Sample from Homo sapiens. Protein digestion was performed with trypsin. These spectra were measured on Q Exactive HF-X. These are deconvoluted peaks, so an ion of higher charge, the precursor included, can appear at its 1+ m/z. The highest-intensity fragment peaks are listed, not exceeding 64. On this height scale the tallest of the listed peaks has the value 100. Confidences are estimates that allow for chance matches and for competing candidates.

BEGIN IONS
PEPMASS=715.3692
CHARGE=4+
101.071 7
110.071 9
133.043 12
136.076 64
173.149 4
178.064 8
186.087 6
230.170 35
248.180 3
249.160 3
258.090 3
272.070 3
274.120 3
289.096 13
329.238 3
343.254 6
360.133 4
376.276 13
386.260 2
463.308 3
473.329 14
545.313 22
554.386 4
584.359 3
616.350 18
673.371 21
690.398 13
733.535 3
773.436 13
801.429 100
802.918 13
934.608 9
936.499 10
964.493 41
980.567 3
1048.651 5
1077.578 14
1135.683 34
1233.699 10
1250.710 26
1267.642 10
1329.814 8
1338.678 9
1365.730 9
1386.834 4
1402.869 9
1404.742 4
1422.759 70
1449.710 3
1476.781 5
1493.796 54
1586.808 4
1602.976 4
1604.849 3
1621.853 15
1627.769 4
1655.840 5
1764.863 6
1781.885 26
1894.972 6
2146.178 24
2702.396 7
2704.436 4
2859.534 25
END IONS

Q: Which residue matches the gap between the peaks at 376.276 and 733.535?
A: The match is lysine (K) with a TMT 6/10/11-plex tag: gap 357.259, residue mass 357.258.

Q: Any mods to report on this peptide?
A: Yes. On the peptide: a TMT 6/10/11-plex tag on the N-terminus, carbamidomethylation on C9, a TMT 6/10/11-plex tag on K19 and a TMT 6/10/11-plex tag on K20.

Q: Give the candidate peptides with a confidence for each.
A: [TMT6plex]-LSDAGQYLC[Carbamidomethyl]QAGDDSNSNK[TMT6plex]K[TMT6plex], secure, 99%

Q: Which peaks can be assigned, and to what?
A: Imm-Q (101.071), Imm-C(cam) (133.043), Imm-Y (136.076), int. GQ (186.087), intact tag (230.170), int. LC[Carbamidomethyl] (274.120), int. C[Carbamidomethyl]Q (289.096), b1 (343.254), int. C[Carbamidomethyl]QA (360.133), y1 (376.276), b3 (545.313), b4 (616.350), b5 (673.371), y2 (733.535), a6 (773.436), b6 (801.429), y11-NH3++ (802.918), y4 (934.608), a7 (936.499), b7 (964.493), y5 (1048.651), b8 (1077.578), y6 (1135.683), y7 (1250.710), y8 (1365.730), y9-H2O (1404.742), y9 (1422.759), y10-NH3 (1476.781), y10 (1493.796), y11 (1621.853), y12-NH3 (1764.863), y12 (1781.885), y13 (1894.972)